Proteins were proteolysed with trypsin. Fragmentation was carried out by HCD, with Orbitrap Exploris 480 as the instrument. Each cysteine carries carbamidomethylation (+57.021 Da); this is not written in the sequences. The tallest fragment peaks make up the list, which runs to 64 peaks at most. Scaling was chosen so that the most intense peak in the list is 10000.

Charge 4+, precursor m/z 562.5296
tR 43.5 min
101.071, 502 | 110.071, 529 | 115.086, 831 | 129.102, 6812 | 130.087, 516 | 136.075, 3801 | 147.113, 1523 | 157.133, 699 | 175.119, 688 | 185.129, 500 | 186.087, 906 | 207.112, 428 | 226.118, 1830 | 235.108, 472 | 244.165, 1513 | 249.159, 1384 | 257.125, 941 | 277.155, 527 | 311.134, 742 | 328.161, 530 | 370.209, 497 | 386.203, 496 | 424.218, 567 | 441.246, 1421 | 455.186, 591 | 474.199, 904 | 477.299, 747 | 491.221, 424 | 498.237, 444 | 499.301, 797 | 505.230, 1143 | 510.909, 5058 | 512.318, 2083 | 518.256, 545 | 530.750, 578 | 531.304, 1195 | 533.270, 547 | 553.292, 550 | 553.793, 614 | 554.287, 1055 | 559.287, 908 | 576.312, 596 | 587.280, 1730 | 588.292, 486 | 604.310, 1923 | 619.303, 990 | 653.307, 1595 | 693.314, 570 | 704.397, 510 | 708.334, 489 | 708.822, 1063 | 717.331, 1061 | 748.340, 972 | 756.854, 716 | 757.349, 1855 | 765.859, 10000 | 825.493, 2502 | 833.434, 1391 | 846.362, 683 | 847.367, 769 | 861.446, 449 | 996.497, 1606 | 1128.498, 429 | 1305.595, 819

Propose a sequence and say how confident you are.
LANAAYIPQNDNTNKTDQQK
Reliability: 99%
Alternative assignments: nothing close

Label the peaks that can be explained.
765.859 y13++ | 129.102 y1-H2O | 510.909 y13+++ | 136.075 imm Y | 604.310 b6 | 757.349 y13-NH3++ | 226.118 int PQ | 587.280 b6-NH3 | 653.307 y11++ | 147.113 y1 | 441.246 b5 | 249.159 int YI-CO | 708.822 y12-NH3++ | 717.331 y12++ | 619.303 y5 | 257.125 int QQ | 186.087 int AN | 1305.595 y11 | 756.854 y13-H2O++ | 157.133 a2 | 576.312 a6 | 455.186 int PQND | 424.218 b5-NH3 | 518.256 y4 | 328.161 int ANAA | 277.155 int YI | 130.087 y1-NH3 | 101.071 imm Q | 185.129 b2 | 370.209 b4 | 386.203 y3-NH3 | 708.334 y12-H2O++ | 235.108 int AY | 861.446 y7 | 207.112 int AY-CO

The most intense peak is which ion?
Ion y13++ is the peak at m/z 765.859: the last 13 residues (PQNDNTNKTDQQK), charge 2+.